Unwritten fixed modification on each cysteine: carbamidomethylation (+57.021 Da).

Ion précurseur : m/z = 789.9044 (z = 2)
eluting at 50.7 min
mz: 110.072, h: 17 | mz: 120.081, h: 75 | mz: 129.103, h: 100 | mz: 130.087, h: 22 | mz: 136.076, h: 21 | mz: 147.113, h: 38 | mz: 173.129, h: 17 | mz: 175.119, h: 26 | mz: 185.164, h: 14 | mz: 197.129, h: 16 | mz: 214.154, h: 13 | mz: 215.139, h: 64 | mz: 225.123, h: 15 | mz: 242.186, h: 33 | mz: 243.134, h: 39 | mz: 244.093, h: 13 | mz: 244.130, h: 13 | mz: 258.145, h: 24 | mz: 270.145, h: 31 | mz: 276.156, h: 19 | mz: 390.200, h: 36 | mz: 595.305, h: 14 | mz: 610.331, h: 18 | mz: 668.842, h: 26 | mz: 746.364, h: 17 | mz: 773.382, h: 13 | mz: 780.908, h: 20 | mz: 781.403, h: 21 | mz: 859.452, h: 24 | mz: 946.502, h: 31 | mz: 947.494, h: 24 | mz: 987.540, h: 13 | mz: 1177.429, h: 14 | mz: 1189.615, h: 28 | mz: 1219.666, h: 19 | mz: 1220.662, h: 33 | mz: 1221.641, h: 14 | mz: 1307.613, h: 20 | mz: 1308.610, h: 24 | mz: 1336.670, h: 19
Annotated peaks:
y1: 147.113
y2: 276.156
y6: 746.364
y7: 859.452
y8: 987.540
y11: 1336.670
y11++: 668.842
b2: 243.134
b3: 390.200
b8: 947.494
b10: 1189.615
b10++: 595.305
y1-H2O: 129.103
y1-NH3: 130.087
y2-H2O: 258.145
b2-H2O: 225.123
a2: 215.139
prec-H2O++: 780.908
prec-NH3++: 781.403
int KL: 242.186
int NE: 244.093
int DK: 244.130
imm. F: 120.081
Peptide call: Q[+0.9840]LFSDKLNEINEK (prob. 0.99)
Mods: deamidation on Q1 | Chemical formula: C69H111N17O25 | Monoisotopic mass: 1577.7937 Da | Residues whose order the peaks leave open: Q1-L2, S4-D5, E9-I10

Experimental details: Sample source (organism): Homo sapiens. Recorded for this sample: material: liver tissue; method: LC-MS/MS, Q Exactive HF. Protease: trypsin. Acquired with HCD fragmentation.